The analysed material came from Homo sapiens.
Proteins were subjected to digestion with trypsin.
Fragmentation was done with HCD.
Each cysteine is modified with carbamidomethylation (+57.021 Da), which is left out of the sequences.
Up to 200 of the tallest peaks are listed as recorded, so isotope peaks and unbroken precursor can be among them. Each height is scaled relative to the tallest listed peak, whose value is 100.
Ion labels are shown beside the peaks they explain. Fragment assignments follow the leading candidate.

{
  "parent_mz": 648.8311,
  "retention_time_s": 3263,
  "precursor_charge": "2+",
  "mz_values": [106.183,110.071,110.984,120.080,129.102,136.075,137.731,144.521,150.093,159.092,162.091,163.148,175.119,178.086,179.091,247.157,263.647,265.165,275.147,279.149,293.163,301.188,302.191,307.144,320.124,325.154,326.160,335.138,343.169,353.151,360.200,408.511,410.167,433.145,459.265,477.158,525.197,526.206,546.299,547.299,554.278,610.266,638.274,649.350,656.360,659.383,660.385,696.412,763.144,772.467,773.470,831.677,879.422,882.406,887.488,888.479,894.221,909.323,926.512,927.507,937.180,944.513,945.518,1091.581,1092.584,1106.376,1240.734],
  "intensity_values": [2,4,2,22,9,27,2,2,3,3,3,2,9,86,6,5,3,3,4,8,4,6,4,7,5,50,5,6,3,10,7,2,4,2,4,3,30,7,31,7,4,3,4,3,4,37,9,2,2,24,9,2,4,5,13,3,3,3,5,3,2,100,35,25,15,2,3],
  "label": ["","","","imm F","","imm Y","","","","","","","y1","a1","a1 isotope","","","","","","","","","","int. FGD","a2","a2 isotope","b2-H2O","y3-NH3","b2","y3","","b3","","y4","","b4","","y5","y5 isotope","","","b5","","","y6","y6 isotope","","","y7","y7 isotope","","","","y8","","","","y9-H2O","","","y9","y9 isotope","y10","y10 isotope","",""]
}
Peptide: [Acetyl]-YFGDIISVGQR
Confidence in the match: firm
Mods: acetylation on the N-terminus | Elemental formula: C59H89N15O18 | Protein's organism: Homo sapiens | Order not shown by the fragments: G9-Q10